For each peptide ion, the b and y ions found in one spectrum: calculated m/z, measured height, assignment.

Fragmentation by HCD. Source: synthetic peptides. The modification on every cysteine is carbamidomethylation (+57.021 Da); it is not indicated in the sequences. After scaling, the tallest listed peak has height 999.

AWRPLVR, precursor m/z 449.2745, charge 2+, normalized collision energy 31
175.119 = 698 (y1+)
242.666 = 31 (y4++)
258.124 = 253 (b2+)
274.187 = 25 (y2+)
320.716 = 98 (y5++)
387.271 = 17 (y3+)
413.756 = 60 (y6++)
414.225 = 266 (b3+)
484.324 = 999 (y4+)
624.362 = 227 (b5+)
723.430 = 345 (b6+)

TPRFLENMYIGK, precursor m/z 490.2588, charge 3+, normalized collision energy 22
147.113 = 54 (y1+)
199.108 = 22 (b2+)
204.134 = 325 (y2+)
240.644 = 44 (y4++)
251.642 = 30 (b4++)
306.165 = 61 (y5++)
308.184 = 168 (b5++)
317.218 = 358 (y3+)
355.209 = 13 (b3+)
363.186 = 144 (y6++)
372.706 = 637 (b6++)
427.707 = 33 (y7++)
429.727 = 350 (b7++)
480.282 = 999 (y4+)
484.250 = 370 (y8++)
495.247 = 177 (b8++)
502.277 = 186 (b4+)
576.779 = 68 (b9++)
611.322 = 428 (y5+)
615.361 = 340 (b5+)
635.834 = 112 (y10++)
661.832 = 13 (b11++)
684.361 = 454 (y11++)
725.365 = 671 (y6+)
744.404 = 319 (b6+)
854.408 = 170 (y7+)
858.447 = 351 (b7+)
967.492 = 8 (y8+)
989.487 = 82 (b8+)
1152.551 = 34 (b9+)

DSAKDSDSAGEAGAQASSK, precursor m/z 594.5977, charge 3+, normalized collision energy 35
147.113 = 49 (y1+)
203.066 = 145 (b2+)
234.145 = 73 (y2+)
321.177 = 134 (y3+)
360.188 = 72 (y8++)
392.214 = 205 (y4+)
467.691 = 69 (b10++)
517.225 = 89 (b5+)
520.273 = 158 (y5+)
591.310 = 244 (y6+)
604.257 = 135 (b6+)
648.331 = 999 (y7+)
719.368 = 550 (y8+)
806.316 = 149 (b8+)
848.411 = 58 (y9+)
877.353 = 188 (b9+)
905.432 = 191 (y10+)
934.375 = 286 (b10+)
1063.417 = 124 (b11+)

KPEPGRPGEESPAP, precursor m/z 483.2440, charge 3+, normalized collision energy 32
116.071 = 999 (y1+)
187.108 = 38 (y2+)
226.155 = 63 (b2+)
284.160 = 14 (y3+)
355.198 = 51 (b3+)
474.749 = 43 (b9++)
539.270 = 55 (b10++)
582.786 = 389 (b11++)
631.312 = 88 (b12++)
666.831 = 380 (b13++)

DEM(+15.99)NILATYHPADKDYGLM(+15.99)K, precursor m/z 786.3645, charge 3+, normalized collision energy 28
147.113 = 22 (y1+)
245.077 = 113 (b2+)
294.148 = 58 (y2+)
392.112 = 181 (b3+)
464.254 = 24 (y4+)
506.155 = 233 (b4+)
577.282 = 106 (y10++)
619.239 = 214 (b5+)
627.317 = 104 (y5+)
645.811 = 95 (y11++)
651.295 = 8 (b11++)
727.343 = 61 (y12++)
732.323 = 37 (b6+)
742.344 = 35 (y6+)
777.867 = 234 (y13++)
803.360 = 12 (b7+)
813.385 = 487 (y14++)
869.927 = 999 (y15++)
870.439 = 996 (y7+)
926.469 = 142 (y16++)
983.491 = 224 (y17++)
985.466 = 21 (y8+)
1056.503 = 13 (y9+)
1057.008 = 68 (y18++)
1153.556 = 192 (y10+)
1290.615 = 25 (y11+)
1453.678 = 10 (y12+)

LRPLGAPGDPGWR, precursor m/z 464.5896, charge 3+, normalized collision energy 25
175.119 = 17 (y1+)
258.140 = 227 (y4++)
269.179 = 17 (b5++)
270.192 = 38 (b2+)
304.698 = 83 (b6++)
315.653 = 18 (y5++)
353.224 = 26 (b7++)
361.198 = 11 (y2+)
381.735 = 19 (b8++)
392.690 = 999 (y7++)
418.220 = 49 (y3+)
428.209 = 13 (y8++)
439.248 = 23 (b9++)
480.329 = 18 (b4+)
515.273 = 716 (y4+)
537.351 = 188 (b5+)
561.788 = 7 (y11++)
608.388 = 944 (b6+)
630.299 = 52 (y5+)
687.321 = 165 (y6+)
762.462 = 25 (b8+)
784.374 = 157 (y7+)
855.411 = 2 (y8+)
877.489 = 105 (b9+)
912.432 = 4 (y9+)

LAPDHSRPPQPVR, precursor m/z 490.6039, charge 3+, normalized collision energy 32
175.119 = 169 (y1+)
185.128 = 98 (b2+)
468.772 = 342 (y8++)
537.302 = 999 (y9++)
594.815 = 319 (y10++)
643.342 = 878 (y11++)
693.404 = 165 (y6+)

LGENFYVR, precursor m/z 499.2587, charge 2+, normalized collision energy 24
171.113 = 348 (b2+)
175.119 = 195 (y1+)
274.187 = 198 (y2+)
292.663 = 13 (y4++)
300.155 = 145 (b3+)
349.685 = 15 (y5++)
414.198 = 106 (b4+)
414.206 = 106 (y6++)
437.251 = 484 (y3+)
442.717 = 27 (y7++)
561.267 = 43 (b5+)
584.319 = 312 (y4+)
698.362 = 527 (y5+)
724.330 = 13 (b6+)
823.398 = 17 (b7+)
827.405 = 348 (y6+)
884.426 = 999 (y7+)

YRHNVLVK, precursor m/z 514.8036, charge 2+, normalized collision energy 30
147.113 = 999 (y1+)
246.181 = 505 (y2+)
335.675 = 509 (b5++)
392.217 = 674 (b6++)
441.751 = 370 (b7++)
670.342 = 433 (b5+)
783.426 = 624 (b6+)
882.494 = 390 (b7+)